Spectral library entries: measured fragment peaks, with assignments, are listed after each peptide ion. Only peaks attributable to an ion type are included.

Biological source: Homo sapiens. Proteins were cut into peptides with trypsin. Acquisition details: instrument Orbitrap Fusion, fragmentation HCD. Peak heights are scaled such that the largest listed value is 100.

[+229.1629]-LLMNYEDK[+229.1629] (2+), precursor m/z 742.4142
peak 1141.580 I=9 [y7+]
peak 1108.550 I=11 [b7+]
peak 1028.489 I=13 [y6+]
peak 993.518 I=4 [b6+]
peak 897.451 I=8 [y5+]
peak 880.428 I=3 [y5-NH3+]
peak 864.478 I=5 [b5+]
peak 836.483 I=2 [a5+]
peak 783.406 I=9 [y4+]
peak 701.418 I=10 [b4+]
peak 673.423 I=2 [a4+]
peak 620.344 I=8 [y3+]
peak 587.377 I=10 [b3+]
peak 491.302 I=8 [y2+]
peak 456.337 I=22 [b2+]
peak 428.343 I=5 [a2+]
peak 376.276 I=48 [y1+]
peak 359.245 I=2 [y1-NH3+]
peak 343.254 I=34 [b1+]
peak 315.260 I=18 [a1+]
peak 230.170 I=100 [cleaved tag]
peak 136.076 I=4 [Y immonium]
Chance of being right: 0.99

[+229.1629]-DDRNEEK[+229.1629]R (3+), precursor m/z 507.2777
peak 988.448 I=5 [b6+]
peak 971.423 I=4 [b6-NH3+]
peak 887.481 I=4 [y5-NH3+]
peak 859.416 I=3 [b5+]
peak 842.384 I=4 [b5-NH3+]
peak 713.341 I=2 [b4-NH3+]
peak 664.834 I=14 [b7-NH3++]
peak 616.320 I=3 [b3+]
peak 588.320 I=18 [y7++]
peak 579.806 I=14 [y7-NH3++]
peak 579.311 I=5 [y7-H2O++]
peak 532.380 I=5 [y2+]
peak 530.805 I=21 [y6++]
peak 522.290 I=8 [y6-NH3++]
peak 515.353 I=4 [y2-NH3+]
peak 501.604 I=100 [prec-NH3+++]
peak 501.275 I=62 [prec-H2O+++]
peak 494.732 I=4 [b6++]
peak 460.222 I=26 [b2+]
peak 452.754 I=10 [y5++]
peak 444.239 I=7 [y5-NH3++]
peak 443.743 I=2 [y5-H2O++]
peak 430.211 I=3 [b5++]
peak 395.732 I=3 [y4++]
peak 392.548 I=13 [y7+++]
peak 365.685 I=3 [b4++]
peak 345.196 I=29 [b1+]
peak 331.215 I=3 [y3++]
peak 308.665 I=5 [b3++]
peak 266.692 I=23 [y2++]
peak 230.170 I=22 [cleaved tag]
peak 175.119 I=20 [y1+]
peak 157.108 I=5 [y1-H2O+]
Chance of being right: 0.99

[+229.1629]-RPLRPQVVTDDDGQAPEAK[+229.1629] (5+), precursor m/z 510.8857
peak 903.989 I=9 [b14++]
peak 839.961 I=33 [b13++]
peak 831.446 I=11 [b13-NH3++]
peak 811.446 I=45 [b12++]
peak 802.937 I=11 [b12-NH3++]
peak 753.933 I=56 [b11++]
peak 745.422 I=9 [b11-NH3++]
peak 744.926 I=8 [b11-H2O++]
peak 696.421 I=32 [b10++]
peak 673.407 I=99 [y4+]
peak 638.911 I=7 [b9++]
peak 588.381 I=18 [b8++]
peak 579.870 I=10 [b8-NH3++]
peak 576.354 I=66 [y3+]
peak 560.306 I=47 [b13+++]
peak 558.342 I=16 [y3-H2O+]
peak 541.298 I=76 [b12+++]
peak 530.332 I=12 [b7-NH3++]
peak 502.957 I=100 [b11+++]
peak 464.615 I=55 [b10+++]
peak 447.312 I=81 [y2+]
peak 429.300 I=8 [y2-H2O+]
peak 426.273 I=16 [b9+++]
peak 392.588 I=11 [b8+++]
peak 386.270 I=12 [b1+]
peak 376.275 I=57 [y1+]
peak 372.727 I=8 [y5++]
peak 337.207 I=72 [y4++]
peak 328.202 I=9 [y4-H2O++]
peak 230.170 I=74 [cleaved tag]
peak 227.103 I=27 [internal PE]
peak 199.107 I=33 [internal PE-CO]
peak 186.087 I=9 [internal GQ]
peak 173.056 I=6 [internal DG]
peak 145.061 I=11 [internal DG-CO]
Chance of being right: 0.99

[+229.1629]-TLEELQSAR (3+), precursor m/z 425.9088
peak 702.386 I=92 [b4+]
peak 686.351 I=6 [y6-NH3+]
peak 685.365 I=7 [y6-H2O+]
peak 684.376 I=7 [b4-H2O+]
peak 674.393 I=37 [a4+]
peak 573.343 I=100 [b3+]
peak 545.346 I=23 [a3+]
peak 461.246 I=90 [y4+]
peak 444.301 I=83 [b2+]
peak 444.220 I=32 [y4-NH3+]
peak 443.236 I=18 [y4-H2O+]
peak 416.305 I=17 [a2+]
peak 333.187 I=65 [y3+]
peak 331.217 I=66 [b1+]
peak 316.161 I=5 [y3-NH3+]
peak 315.176 I=6 [y3-H2O+]
peak 303.223 I=14 [a1+]
peak 287.134 I=3 [internal QSA]
peak 246.156 I=15 [y2+]
peak 242.148 I=3 [internal LQ]
peak 230.170 I=27 [cleaved tag]
peak 229.129 I=9 [y2-NH3+]
peak 222.121 I=8 [y4-H2O++]
peak 175.119 I=63 [y1+]
peak 159.076 I=7 [internal SA]
peak 158.092 I=28 [y1-NH3+]
Chance of being right: 0.99

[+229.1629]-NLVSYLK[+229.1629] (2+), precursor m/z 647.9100
peak 919.543 I=14 [b6+]
peak 838.523 I=23 [y5+]
peak 806.456 I=18 [b5+]
peak 788.446 I=10 [b5-H2O+]
peak 778.463 I=5 [a5+]
peak 739.454 I=47 [y4+]
peak 652.418 I=18 [y3+]
peak 643.395 I=24 [b4+]
peak 639.392 I=9 [prec-NH3++]
peak 625.389 I=7 [b4-H2O+]
peak 556.364 I=39 [b3+]
peak 528.365 I=7 [a3+]
peak 489.358 I=27 [y2+]
peak 457.296 I=52 [b2+]
peak 429.301 I=24 [a2+]
peak 376.274 I=55 [y1+]
peak 344.212 I=55 [b1+]
peak 316.218 I=13 [a1+]
peak 230.169 I=100 [cleaved tag]
peak 136.075 I=11 [Y immonium]
Chance of being right: 0.99

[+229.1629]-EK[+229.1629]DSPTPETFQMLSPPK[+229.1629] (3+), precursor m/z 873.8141
peak 1590.846 I=5 [b10+]
peak 1562.835 I=3 [a10+]
peak 1443.774 I=5 [b9+]
peak 1342.710 I=7 [b8+]
peak 1314.735 I=5 [a8+]
peak 1116.630 I=28 [b6+]
peak 1099.609 I=2 [b6-NH3+]
peak 1098.628 I=6 [b6-H2O+]
peak 1088.629 I=10 [a6+]
peak 1012.558 I=4 [y7-NH3+]
peak 925.478 I=5 [b12++]
peak 918.527 I=10 [b4+]
peak 901.535 I=12 [y6+]
peak 900.523 I=3 [b4-H2O+]
peak 859.950 I=36 [b11++]
peak 831.494 I=30 [b3+]
peak 795.924 I=20 [b10++]
peak 786.913 I=13 [b10-H2O++]
peak 770.499 I=15 [y5+]
peak 722.389 I=42 [b9++]
peak 716.472 I=3 [b2+]
peak 713.382 I=25 [b9-H2O++]
peak 671.864 I=32 [b8++]
peak 662.855 I=3 [b8-H2O++]
peak 657.410 I=56 [y4+]
peak 639.401 I=4 [y4-H2O+]
peak 603.272 I=5 [internal PETFQ]
peak 570.379 I=100 [y3+]
peak 558.817 I=27 [b6++]
peak 552.369 I=5 [y3-H2O+]
peak 550.312 I=5 [b6-H2O++ M+1]
peak 549.814 I=4 [b6-H2O++]
peak 508.297 I=2 [b5++]
peak 499.292 I=2 [b5-H2O++]
peak 475.215 I=2 [internal PETF]
peak 473.327 I=55 [y2+]
peak 459.769 I=11 [b4++]
peak 416.251 I=44 [b3++]
peak 377.183 I=4 [internal TFQ]
peak 376.274 I=56 [y1+]
peak 328.151 I=9 [internal TPE]
peak 310.137 I=6 [internal TPE-H2O]
peak 285.694 I=16 [y3++]
peak 276.134 I=8 [internal FQ]
peak 260.106 I=5 [internal QM]
peak 249.122 I=2 [internal TF]
peak 237.168 I=6 [y2++]
peak 232.111 I=3 [internal QM-CO]
peak 230.169 I=24 [cleaved tag]
peak 227.102 I=8 [internal PE]
peak 221.129 I=3 [internal TF-CO]
peak 185.092 I=3 [internal SP]
peak 157.097 I=8 [internal SP-CO]
peak 120.080 I=9 [F immonium]
Chance of being right: 0.99